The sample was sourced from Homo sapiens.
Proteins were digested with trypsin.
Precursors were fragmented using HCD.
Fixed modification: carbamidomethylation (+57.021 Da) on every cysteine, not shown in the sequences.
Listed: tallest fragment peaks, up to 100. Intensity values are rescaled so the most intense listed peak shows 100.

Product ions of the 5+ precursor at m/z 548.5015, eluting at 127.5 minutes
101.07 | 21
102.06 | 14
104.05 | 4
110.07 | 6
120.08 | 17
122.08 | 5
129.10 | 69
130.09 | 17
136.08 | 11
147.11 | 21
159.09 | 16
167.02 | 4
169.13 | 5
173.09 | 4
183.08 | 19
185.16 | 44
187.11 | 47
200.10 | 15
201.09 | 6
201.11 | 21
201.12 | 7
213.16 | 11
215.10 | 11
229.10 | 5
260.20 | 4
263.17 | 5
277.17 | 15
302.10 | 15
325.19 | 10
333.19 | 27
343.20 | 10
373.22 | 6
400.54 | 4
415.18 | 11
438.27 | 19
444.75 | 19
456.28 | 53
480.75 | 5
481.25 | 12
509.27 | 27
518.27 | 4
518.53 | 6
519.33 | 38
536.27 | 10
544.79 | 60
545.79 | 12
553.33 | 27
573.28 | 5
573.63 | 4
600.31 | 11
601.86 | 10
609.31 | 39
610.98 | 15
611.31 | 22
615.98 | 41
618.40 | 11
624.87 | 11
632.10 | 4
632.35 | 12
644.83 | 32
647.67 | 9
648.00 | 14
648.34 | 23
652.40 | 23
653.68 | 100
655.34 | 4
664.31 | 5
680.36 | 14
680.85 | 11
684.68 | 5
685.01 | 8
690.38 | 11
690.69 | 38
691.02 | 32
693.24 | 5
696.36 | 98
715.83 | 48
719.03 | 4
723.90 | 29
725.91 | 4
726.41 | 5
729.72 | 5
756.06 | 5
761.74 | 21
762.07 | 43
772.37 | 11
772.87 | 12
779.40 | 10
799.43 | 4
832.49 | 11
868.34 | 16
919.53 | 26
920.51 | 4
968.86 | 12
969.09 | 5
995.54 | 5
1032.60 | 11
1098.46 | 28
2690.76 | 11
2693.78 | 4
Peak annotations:
| m/z | ion |
|---|---|
| 101.07 | immonium Q |
| 102.06 | immonium E |
| 104.05 | immonium M |
| 129.10 | y(1)-H2O |
| 130.09 | y(1)-NH3 |
| 147.11 | y(1) |
| 173.09 | int(AE-CO) |
| 183.08 | int(AE-H2O) |
| 187.11 | a(2) |
| 201.09 | int(AE) |
| 201.12 | y(2)-NH3 |
| 215.10 | b(2) |
| 277.17 | b(5)++ |
| 325.19 | b(3)-H2O |
| 343.20 | b(3) |
| 438.27 | b(4)-H2O |
| 444.75 | y(8)++ |
| 456.28 | b(4) |
| 509.27 | y(9)++ |
| 536.27 | y(10)-NH3++ |
| 544.79 | y(10)++ |
| 553.33 | b(5) |
| 600.31 | y(11)-H2O++ |
| 609.31 | y(11)++ |
| 615.98 | y(17)+++ |
| 624.87 | b(11)++ |
| 644.83 | y(12)++ |
| 652.40 | b(6) |
| 653.68 | y(18)+++ |
| 680.36 | y(13)++ |
| 696.36 | y(19)+++ |
| 725.91 | b(13)++ |
| 726.41 | b(13)++ M+1 |
| 761.74 | y(21)+++ |
| 762.07 | y(21)+++ M+1 |
| 772.87 | y(15)-NH3++ |
| 799.43 | y(22)+++ |
Peptide call: DVKLPVQLQRAMAAEAEASREARAK
Confidence in the match: near certain
Other candidates: none in contention
Share of listed intensity explained: 54%; Cleavages seen: 15 of 24; Source protein: Stomatin (STOM, P27105); Position in protein: 196-220; Neutral mass: 2737.471 Da; Residues whose order the peaks leave open: D1-V2, Q9-A11, A18-A24